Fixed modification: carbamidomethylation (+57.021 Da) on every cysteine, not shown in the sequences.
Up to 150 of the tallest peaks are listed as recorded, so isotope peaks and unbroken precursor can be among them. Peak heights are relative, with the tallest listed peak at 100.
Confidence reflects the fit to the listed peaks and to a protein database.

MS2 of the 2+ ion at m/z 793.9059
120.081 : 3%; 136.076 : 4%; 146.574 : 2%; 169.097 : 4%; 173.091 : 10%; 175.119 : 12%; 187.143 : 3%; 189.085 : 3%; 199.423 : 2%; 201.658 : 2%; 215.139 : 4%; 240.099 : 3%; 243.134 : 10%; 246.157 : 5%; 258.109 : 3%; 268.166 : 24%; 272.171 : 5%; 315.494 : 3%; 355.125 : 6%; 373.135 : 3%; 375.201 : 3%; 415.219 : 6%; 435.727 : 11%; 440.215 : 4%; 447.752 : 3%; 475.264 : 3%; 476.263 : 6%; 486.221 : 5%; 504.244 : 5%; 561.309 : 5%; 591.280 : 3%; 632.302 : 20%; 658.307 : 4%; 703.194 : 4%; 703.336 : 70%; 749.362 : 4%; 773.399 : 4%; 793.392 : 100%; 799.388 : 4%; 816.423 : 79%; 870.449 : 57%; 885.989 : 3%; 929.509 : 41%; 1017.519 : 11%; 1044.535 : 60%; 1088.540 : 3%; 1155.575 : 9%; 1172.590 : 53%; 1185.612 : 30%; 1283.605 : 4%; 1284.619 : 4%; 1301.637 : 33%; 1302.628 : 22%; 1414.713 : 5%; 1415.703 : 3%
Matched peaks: 175.119 (y1 +R), 246.157 (y2 +A), 375.201 (y3 +E), 504.244 (y4 +E), 632.302 (y5 +Q), 703.336 (y6 +A), 816.423 (y7 +L), 929.509 (y8 +I), 1044.535 (y9 +D), 1172.590 (y10 +Q), 1301.637 (y11 +E), 1414.713 (y12 +I), 173.091 (b2 +AT), 415.219 (b4 +IE), 658.307 (b6 +QD), 799.388 (y7-17), 1155.575 (y10-17), 268.166 (b3-18), 187.143 (int(TI-28)), 215.139 (int(TI)), 240.099 (int(EQ-18)), 243.134 (int(IE)), 258.109 (int(EQ)), 355.125 (int(EQD-18)), 373.135 (int(EQD)), 486.221 (int(IEQD))
First choice: ATIEQDILAQEEAR
P(correct): 99%
Modifications: none
Chemical formula: C66H111N19O26
Monoisotopic mass: 1585.7948 Da
Precursor mass error: +1.6 ppm
Share of listed intensity explained: 61%
Protein: Histone-lysine N-methyltransferase PRDM9-like (LOC113499065, A0A7E5W3M4)
Taxon: Trichoplusia ni

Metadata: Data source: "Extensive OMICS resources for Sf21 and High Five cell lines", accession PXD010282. Species listed for the study: Spodoptera frugiperda and Trichoplusia ni. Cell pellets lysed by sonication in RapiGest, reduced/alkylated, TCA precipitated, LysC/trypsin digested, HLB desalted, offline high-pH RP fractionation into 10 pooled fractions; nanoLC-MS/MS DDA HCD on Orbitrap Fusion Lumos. Digest: trypsin. Note that fragments of known charge are reported as if singly charged.